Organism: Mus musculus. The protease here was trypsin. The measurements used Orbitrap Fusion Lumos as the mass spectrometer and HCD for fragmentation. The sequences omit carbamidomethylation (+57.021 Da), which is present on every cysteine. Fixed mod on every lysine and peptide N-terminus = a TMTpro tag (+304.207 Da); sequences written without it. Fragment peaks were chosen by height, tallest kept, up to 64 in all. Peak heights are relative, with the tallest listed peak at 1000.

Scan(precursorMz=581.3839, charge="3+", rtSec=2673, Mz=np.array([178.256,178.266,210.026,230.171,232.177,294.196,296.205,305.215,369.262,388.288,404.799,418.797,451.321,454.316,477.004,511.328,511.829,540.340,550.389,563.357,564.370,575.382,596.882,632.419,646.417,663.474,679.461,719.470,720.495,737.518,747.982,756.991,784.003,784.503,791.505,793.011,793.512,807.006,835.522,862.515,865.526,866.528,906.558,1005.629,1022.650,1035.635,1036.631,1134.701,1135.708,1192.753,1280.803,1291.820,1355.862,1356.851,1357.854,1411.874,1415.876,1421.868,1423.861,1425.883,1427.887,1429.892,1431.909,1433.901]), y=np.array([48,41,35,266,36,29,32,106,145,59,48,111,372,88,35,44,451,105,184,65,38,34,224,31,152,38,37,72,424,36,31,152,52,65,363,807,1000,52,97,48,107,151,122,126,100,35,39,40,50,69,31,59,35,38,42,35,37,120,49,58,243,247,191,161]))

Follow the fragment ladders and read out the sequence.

From precursor m/z 581.3839 and charge 3+, the neutral mass comes to 1741.130 Da.

y series, reading in from the C-terminus, initial value water plus a proton (19.018):
y1 451.321: +432.303 = K(+304.21)
y2 550.389: +99.068 = V
y3 663.474: +113.085 = L/I
y4 720.495: +57.021 = G
y5 835.522: +115.027 = D
y6 906.558: +71.036 = A
y7 1005.629: +99.071 = V
Last y -> MH+ (whole peptide): 736.51 = K(+304.21) with the terminal +304.21

b ions in order from the N-terminus, measured from a proton (1.007):
b1 737.518: +736.511 = K(+304.21) with the terminal +304.21
b 1022.650: +285.132 = a gap, perhaps E + R, or V + W
b 1192.753: +170.103 = a gap, perhaps A + V, or G + L/I
b 1291.820: +99.067 = V
Gap between the last b ion and the whole peptide (MH+, less water): 432.31 = K(+304.21)

It matches KVADGLVK, which is 1741.128 Da by calculation. The masses do not tell L from I, so that choice is not read from the ladders.

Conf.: confident, 99%
Fragment matches:
* 305.215 = tag ion
* 369.262 = b1++
* 418.797 = b2++
* 451.321 = y1+
* 454.316 = b3++
* 511.829 = b4++
* 540.340 = b5++
* 550.389 = y2+
* 575.382 = p-H2O+++
* 596.882 = b6++
* 646.417 = b7++
* 663.474 = y3+
* 720.495 = y4+
* 737.518 = b1+
* 835.522 = y5+
* 906.558 = y6+
* 1005.629 = y7+
* 1022.650 = b4+
* 1192.753 = b6+
* 1291.820 = b7+